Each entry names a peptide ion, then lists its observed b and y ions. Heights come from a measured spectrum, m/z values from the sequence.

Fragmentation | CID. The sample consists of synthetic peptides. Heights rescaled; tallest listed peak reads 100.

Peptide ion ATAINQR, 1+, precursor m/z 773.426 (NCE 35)
"244.129","28" <b(3)>;
"303.178","62" <y(2)>;
"357.213","52" <b(4)>;
"417.220","66" <y(3)>;
"471.256","59" <b(5)>;
"530.305","66" <y(4)>;
"599.315","79" <b(6)>;
"601.342","100" <y(5)>;
"702.389","17" <y(6)>

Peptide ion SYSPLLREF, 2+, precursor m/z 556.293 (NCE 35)
"166.086","9" <y(1)>;
"251.103","25" <b(2)>;
"295.129","5" <y(2)>;
"338.135","25" <b(3)>;
"339.203","5" <y(5)²⁺>;
"387.729","18" <y(6)²⁺>;
"409.232","5" <b(7)²⁺>;
"431.245","57" <y(7)²⁺>;
"435.187","3" <b(4)>;
"451.230","31" <y(3)>;
"473.753","55" <b(8)²⁺>;
"512.777","2" <y(8)²⁺>;
"548.271","100" <b(5)>;
"564.314","8" <y(4)>;
"661.356","8" <b(6)>;
"677.398","5" <y(5)>;
"774.451","64" <y(6)>;
"817.457","11" <b(7)>;
"861.483","50" <y(7)>;
"946.499","13" <b(8)>

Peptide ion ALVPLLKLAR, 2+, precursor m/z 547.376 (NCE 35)
"185.128","11" <b(2)>;
"284.197","5" <b(3)>;
"357.255","1" <y(6)²⁺>;
"359.240","3" <y(3)>;
"405.782","100" <y(7)²⁺>;
"455.316","27" <y(8)²⁺>;
"487.335","4" <y(4)>;
"511.858","1" <y(9)²⁺>;
"600.419","5" <y(5)>;
"607.418","2" <b(6)>;
"713.503","2" <y(6)>;
"810.556","58" <y(7)>;
"909.624","3" <y(8)>

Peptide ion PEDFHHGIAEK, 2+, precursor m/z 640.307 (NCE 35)
"227.103","16" <b(2)>;
"276.155","12" <y(2)>;
"327.682","3" <y(6)²⁺>;
"342.130","48" <b(3)>;
"347.193","34" <y(3)>;
"382.162","3" <b(6)²⁺>;
"396.212","7" <y(7)²⁺>;
"410.672","12" <b(7)²⁺>;
"460.277","10" <y(4)>;
"467.214","14" <b(8)²⁺>;
"469.746","14" <y(8)²⁺>;
"489.198","22" <b(4)>;
"502.733","22" <b(9)²⁺>;
"517.298","86" <y(5)>;
"527.259","100" <y(9)²⁺>;
"567.254","74" <b(10)²⁺>;
"591.781","43" <y(10)²⁺>;
"626.257","67" <b(5)>;
"654.357","86" <y(6)>;
"763.316","95" <b(6)>;
"791.416","60" <y(7)>;
"820.337","16" <b(7)>;
"933.421","74" <b(8)>;
"938.484","59" <y(8)>;
"1004.458","50" <b(9)>;
"1053.511","48" <y(9)>;
"1133.501","64" <b(10)>;
"1182.554","9" <y(10)>

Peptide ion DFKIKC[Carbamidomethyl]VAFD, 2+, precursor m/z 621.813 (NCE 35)
"263.103","9" <b(2)>;
"281.113","33" <y(2)>;
"352.150","6" <y(3)>;
"370.176","2" <y(6)²⁺>;
"391.198","10" <b(3)>;
"396.707","1" <b(6)²⁺>;
"446.241","3" <b(7)²⁺>;
"451.219","4" <y(4)>;
"481.760","9" <b(8)²⁺>;
"490.765","55" <y(8)²⁺>;
"504.282","38" <b(4)>;
"555.294","45" <b(9)²⁺>;
"564.299","100" <y(9)²⁺>;
"611.249","12" <y(5)>;
"632.377","7" <b(5)>;
"739.344","49" <y(6)>;
"792.407","7" <b(6)>;
"852.428","53" <y(7)>;
"891.476","26" <b(7)>;
"962.513","54" <b(8)>;
"980.523","12" <y(8)>;
"1109.581","2" <b(9)>

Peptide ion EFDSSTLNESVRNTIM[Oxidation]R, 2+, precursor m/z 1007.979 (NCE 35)
"650.329","2" <y(5)>;
"725.378","3" <y(12)²⁺>;
"780.341","98" <b(7)>;
"790.863","2" <b(14)²⁺>;
"812.410","100" <y(14)²⁺>;
"869.923","5" <y(15)²⁺>;
"894.384","1" <b(8)>;
"943.457","21" <y(16)²⁺>;
"992.531","6" <y(8)>;
"1365.628","2" <b(12)>;
"1479.671","2" <b(13)>;
"1693.803","2" <b(15)>;
"1840.838","2" <b(16)>

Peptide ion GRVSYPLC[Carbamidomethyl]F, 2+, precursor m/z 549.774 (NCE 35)
"166.086","13" <y(1)>;
"214.130","13" <b(2)>;
"282.150","2" <b(5)²⁺>;
"313.198","6" <b(3)>;
"326.117","28" <y(2)>;
"330.677","1" <b(6)²⁺>;
"387.219","5" <b(7)²⁺>;
"400.230","5" <b(4)>;
"439.201","2" <y(3)>;
"467.234","100" <b(8)²⁺>;
"521.263","11" <y(8)²⁺>;
"536.254","50" <y(4)>;
"563.294","53" <b(5)>;
"660.346","2" <b(6)>;
"699.317","5" <y(5)>;
"773.430","40" <b(7)>;
"786.349","3" <y(6)>;
"933.461","22" <b(8)>

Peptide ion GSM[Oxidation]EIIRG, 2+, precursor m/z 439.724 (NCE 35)
"232.140","43" <y(2)>;
"292.096","12" <b(3)>;
"345.224","59" <y(3)>;
"367.697","100" <y(6)²⁺>;
"402.208","83" <b(7)²⁺>;
"411.213","10" <y(7)²⁺>;
"421.139","46" <b(4)>;
"458.309","26" <y(4)>;
"534.223","35" <b(5)>;
"587.351","46" <y(5)>;
"647.307","24" <b(6)>;
"734.387","7" <y(6)>

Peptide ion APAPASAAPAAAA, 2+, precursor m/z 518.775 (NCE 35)
"161.092","14" <y(2)>;
"471.256","36" <y(6)>;
"495.256","57" <b(6)>;
"542.293","14" <y(7)>;
"566.293","43" <b(7)>;
"637.330","7" <b(8)>;
"734.383","7" <b(9)>;
"805.420","29" <b(10)>;
"876.457","100" <b(11)>

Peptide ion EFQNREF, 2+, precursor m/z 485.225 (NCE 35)
"166.086","100" <y(1)>;
"277.118","33" <b(2)>;
"295.129","14" <y(2)>;
"338.164","43" <b(5)²⁺>;
"347.169","48" <y(5)²⁺>;
"402.685","100" <b(6)²⁺>;
"405.177","10" <b(3)>;
"420.704","19" <y(6)²⁺>;
"451.230","43" <y(3)>;
"519.220","5" <b(4)>;
"565.273","71" <y(4)>;
"675.321","19" <b(5)>;
"693.331","29" <y(5)>;
"804.363","52" <b(6)>

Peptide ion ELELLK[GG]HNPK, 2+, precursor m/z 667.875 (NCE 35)
"243.134","18" <b(2)>;
"244.166","31" <y(2)>;
"358.208","40" <y(3)>;
"369.206","5" <y(5)²⁺>;
"372.177","20" <b(3)>;
"420.745","6" <b(6)²⁺>;
"425.748","11" <y(6)²⁺>;
"482.290","51" <y(7)²⁺>;
"485.261","16" <b(4)>;
"489.274","2" <b(7)²⁺>;
"495.267","67" <y(4)>;
"546.812","66" <y(8)²⁺>;
"594.822","9" <b(9)²⁺>;
"598.345","14" <b(5)>;
"603.354","43" <y(9)²⁺>;
"737.405","100" <y(5)>;
"840.483","12" <b(6)>;
"850.489","73" <y(6)>;
"963.573","38" <y(7)>;
"977.541","34" <b(7)>;
"1091.584","42" <b(8)>;
"1092.616","28" <y(8)>;
"1188.637","4" <b(9)>